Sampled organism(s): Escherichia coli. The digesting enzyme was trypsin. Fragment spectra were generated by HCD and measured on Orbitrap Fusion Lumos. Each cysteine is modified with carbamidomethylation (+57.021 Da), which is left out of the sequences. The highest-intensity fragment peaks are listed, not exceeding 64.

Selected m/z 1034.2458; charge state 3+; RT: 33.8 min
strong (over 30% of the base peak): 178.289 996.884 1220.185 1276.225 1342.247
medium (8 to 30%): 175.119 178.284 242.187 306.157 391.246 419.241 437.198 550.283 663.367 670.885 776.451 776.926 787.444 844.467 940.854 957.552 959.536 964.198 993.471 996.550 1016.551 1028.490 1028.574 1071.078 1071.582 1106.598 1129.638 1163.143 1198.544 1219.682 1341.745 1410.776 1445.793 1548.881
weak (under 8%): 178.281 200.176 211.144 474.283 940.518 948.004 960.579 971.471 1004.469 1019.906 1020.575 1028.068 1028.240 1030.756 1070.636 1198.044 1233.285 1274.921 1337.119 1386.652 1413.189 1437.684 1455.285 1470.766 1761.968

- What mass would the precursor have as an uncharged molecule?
  First m/z − 1.00728, then × 3: 3099.716 Da.

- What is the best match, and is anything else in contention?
    IPAHMIIIASHRPDITTYLLGSNAAAVVR (firm)

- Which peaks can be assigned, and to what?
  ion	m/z
y1	175.119
y8	787.444
y9	844.467
y10	957.552
y11	1070.636
y15	1548.881
y20++	1071.078
y21++	1106.598
y22++	1163.143
y23++	1219.682
y24++	1276.225
y25++	1341.745
y27++	1445.793
y27+++	964.198
y28+++	996.550
b2	211.144
b4	419.241
b5	550.283
b6	663.367
b7	776.451
b9	960.579
b12++	670.885
b14++	776.926
y10-NH3	940.518
b28-NH3++	1455.285
a4	391.246
precursor-H2O+++	1028.240
precursor-NH3+++	1028.574
internal PAH	306.157
internal PAHM	437.198
y28+++ isotope	996.884
y20++ isotope	1071.582
y25++ isotope	1342.247